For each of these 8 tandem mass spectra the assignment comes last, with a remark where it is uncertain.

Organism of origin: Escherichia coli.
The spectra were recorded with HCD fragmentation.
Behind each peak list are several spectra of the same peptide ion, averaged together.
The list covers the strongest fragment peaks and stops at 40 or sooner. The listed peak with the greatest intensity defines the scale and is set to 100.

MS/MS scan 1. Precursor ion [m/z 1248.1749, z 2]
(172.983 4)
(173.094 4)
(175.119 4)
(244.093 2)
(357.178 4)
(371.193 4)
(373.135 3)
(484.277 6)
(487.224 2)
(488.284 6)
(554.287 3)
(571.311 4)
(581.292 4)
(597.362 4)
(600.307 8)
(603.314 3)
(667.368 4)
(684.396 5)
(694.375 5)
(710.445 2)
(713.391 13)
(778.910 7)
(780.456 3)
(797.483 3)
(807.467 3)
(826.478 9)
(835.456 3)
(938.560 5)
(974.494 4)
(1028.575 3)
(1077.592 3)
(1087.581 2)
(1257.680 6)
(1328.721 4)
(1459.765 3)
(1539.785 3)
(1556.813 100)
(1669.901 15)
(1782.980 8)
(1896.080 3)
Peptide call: IIDGAELLIPMAGLIN(deam)KEDELAR
Confidence: 0.60
Could also be: n/a
Matched peaks:
ion	m/z
y1	175.12
y4	488.28
b6-H2O	581.29
y5	603.31
b7-H2O	694.38
b8-H2O	807.47
b9	938.56
y20++	1077.59
y14-H2O	1539.79

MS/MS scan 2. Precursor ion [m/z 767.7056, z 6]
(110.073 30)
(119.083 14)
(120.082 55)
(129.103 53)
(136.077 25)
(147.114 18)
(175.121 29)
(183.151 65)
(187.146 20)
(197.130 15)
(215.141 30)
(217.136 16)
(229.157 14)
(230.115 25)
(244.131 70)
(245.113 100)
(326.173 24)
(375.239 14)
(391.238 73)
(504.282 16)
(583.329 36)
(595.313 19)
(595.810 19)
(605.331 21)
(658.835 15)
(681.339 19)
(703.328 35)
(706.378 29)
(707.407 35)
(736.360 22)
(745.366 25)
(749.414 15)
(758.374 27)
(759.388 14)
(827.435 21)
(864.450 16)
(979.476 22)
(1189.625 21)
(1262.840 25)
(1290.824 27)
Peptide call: IAKEPISMETPIGDDEDSHLGDFIEDTTLELPLDSATTESLR
Confidence: 0.60
Could also be: n/a
Matched peaks:
ion	m/z
imm(H)	110.07
imm(F)	120.08
y1	175.12
y4-NH3++	244.13
int. PLD	326.17
y3	375.24
y4	504.28
y11++	595.31
y11++ iso1	595.81
y5	605.33
y6	706.38
y8	864.45
y9	979.48
y11	1189.63

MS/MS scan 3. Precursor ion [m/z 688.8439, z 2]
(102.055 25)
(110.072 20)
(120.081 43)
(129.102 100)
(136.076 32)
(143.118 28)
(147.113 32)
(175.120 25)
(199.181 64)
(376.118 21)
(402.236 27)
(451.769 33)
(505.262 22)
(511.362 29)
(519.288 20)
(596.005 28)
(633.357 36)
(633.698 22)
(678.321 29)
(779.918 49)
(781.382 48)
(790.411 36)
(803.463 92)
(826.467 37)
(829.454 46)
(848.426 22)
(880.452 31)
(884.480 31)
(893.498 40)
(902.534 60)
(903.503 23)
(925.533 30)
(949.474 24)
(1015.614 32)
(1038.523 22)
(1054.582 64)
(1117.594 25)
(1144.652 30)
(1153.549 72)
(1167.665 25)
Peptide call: IDFAEAENLAQR
Confidence: 0.60
Could also be: DLDSRIELEMR [0.05]
Matched peaks for the first candidate:
ion	m/z
imm(E)	102.06
imm(F)	120.08
y1	175.12

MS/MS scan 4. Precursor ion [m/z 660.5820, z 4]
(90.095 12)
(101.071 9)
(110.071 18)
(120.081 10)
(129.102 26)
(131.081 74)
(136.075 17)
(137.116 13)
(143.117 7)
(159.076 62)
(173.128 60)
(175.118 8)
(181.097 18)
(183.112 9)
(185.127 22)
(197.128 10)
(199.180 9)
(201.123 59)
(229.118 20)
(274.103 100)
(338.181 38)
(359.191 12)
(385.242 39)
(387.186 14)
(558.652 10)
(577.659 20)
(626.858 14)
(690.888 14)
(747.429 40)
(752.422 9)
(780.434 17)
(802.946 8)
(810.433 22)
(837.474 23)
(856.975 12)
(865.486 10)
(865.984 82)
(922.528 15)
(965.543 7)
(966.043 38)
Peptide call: ISGAGIQESHVHDVTITKESPN(deam)YR
Confidence: 0.60
Could also be: n/a
Matched peaks:
ion	m/z
imm(Q)	101.07
imm(H)	110.07
imm(Y)	136.08
a2	173.13
y1	175.12
b2-H2O	183.11
b2	201.12
y2	338.18
int. TKE	359.19

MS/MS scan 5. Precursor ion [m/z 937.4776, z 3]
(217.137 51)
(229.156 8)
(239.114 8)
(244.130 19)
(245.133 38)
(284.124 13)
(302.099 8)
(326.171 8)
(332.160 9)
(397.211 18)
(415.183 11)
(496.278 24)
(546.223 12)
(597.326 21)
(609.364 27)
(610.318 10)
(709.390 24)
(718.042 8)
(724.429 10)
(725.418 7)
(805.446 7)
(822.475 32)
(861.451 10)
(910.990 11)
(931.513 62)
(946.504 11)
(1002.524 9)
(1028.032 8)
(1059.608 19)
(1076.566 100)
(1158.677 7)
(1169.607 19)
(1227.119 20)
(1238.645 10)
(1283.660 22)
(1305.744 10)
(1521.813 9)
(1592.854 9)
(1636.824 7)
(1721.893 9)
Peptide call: IMLDGEPYAVEASEFVKPGKGQAFAR
Confidence: 0.99
Could also be: n/a
Elemental formula: C127H196N32O38S
Bonds covered: 14 of 25
Matched peaks:
ion	m/z
a2	217.14
b2	245.13
int. GEP	284.12
int. DGE	302.10
int. PYA	332.16
int. LDGE	415.18
y13-NH3++	709.39
y16++	861.45
y17++	910.99
y9	931.51
y18++	946.50
y19++	1028.03
y10	1059.61
y20++	1076.57
y11	1158.68
y22++	1169.61
y23++	1227.12
y24++	1283.66
y12	1305.74
y14	1521.81
y15	1592.85
y16	1721.89

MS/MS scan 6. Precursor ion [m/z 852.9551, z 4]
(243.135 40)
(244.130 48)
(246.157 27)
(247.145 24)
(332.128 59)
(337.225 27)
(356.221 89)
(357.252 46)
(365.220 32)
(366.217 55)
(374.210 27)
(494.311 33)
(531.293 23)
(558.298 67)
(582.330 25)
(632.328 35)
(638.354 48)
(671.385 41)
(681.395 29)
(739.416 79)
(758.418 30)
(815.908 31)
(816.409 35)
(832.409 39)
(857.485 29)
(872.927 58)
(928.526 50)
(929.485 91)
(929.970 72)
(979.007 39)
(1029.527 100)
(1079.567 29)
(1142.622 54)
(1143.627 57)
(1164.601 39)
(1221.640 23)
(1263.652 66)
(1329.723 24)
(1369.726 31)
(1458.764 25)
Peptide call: IIMAEIPSLLGNVTVINGYFPQGESRDHPIK
Confidence: 0.90
Could also be: n/a
Elemental formula: C154H246N40O45S
Bonds covered: 10 of 30
Matched peaks:
ion	m/z
int. MAE	332.13
y3	357.25
y4	494.31
b5	558.30
int. PSLLGN	582.33
y11++	632.33
b6	671.39
y14++	815.91
y14++ iso1	816.41
y15++	872.93
y17++	979.01
y18++	1029.53
y21++	1164.60
y11	1263.65
y25++	1369.73

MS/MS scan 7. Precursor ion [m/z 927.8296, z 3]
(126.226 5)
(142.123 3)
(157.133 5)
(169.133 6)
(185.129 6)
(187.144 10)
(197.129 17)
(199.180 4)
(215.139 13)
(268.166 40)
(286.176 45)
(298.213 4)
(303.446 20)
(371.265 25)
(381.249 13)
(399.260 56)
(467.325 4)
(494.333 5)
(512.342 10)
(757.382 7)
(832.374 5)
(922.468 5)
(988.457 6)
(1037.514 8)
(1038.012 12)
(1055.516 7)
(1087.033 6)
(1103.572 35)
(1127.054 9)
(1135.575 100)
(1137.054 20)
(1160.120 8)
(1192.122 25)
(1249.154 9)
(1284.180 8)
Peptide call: ITAILPVTEFEEGVKVFM(ox)ATANGTVK
Confidence: 0.90
Could also be: n/a
Elemental formula: C126H205N29O39S
Bonds covered: 8 of 25
Matched peaks:
ion	m/z
int. AI-CO	157.13
int. AI	185.13
a2	187.14
b2-H2O	197.13
b2	215.14
b3-H2O	268.17
b3	286.18
int. AIL	298.21
a4	371.27
b4-H2O	381.25
b4	399.26
b5-H2O	494.33
b5	512.34
y17++	922.47
y19++	1037.51
y19++ iso1	1038.01
y10	1055.52
y20++	1087.03
y21-CH4SO++	1103.57
y21-NH3++	1127.05
y21++	1135.58
y22-CH4SO++	1160.12
y22++	1192.12
y24++	1284.18

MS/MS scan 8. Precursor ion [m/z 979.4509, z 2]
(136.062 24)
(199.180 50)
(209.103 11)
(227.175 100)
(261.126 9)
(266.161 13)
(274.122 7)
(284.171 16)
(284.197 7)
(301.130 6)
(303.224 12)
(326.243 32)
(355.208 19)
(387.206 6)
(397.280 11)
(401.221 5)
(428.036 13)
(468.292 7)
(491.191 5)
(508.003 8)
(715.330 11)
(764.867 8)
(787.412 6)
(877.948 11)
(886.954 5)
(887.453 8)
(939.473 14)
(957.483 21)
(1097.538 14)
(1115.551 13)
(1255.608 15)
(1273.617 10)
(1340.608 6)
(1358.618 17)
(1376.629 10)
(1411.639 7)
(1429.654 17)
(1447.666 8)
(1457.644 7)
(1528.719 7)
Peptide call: ILVAC(cam)GTGMST(ph)STMIAHK
Confidence: 0.40
Could also be: ILVAC(cam)GTGMS(ph)TSTMIAHK [0.35]; ILVAC(cam)GTGMSTS(ph)TMIAHK [0.05]; ILVAC(cam)GT(ph)GMSTSTMIAHK [0.05]
Matched peaks for the first candidate:
ion	m/z
a2	199.18
int. AH	209.10
b2	227.18
y2-H2O	266.16
y2	284.17
int. LVA	284.20
b3	326.24
y3	355.21
b4	397.28
y4	468.29
y7	787.41
y9-H3PO4	957.48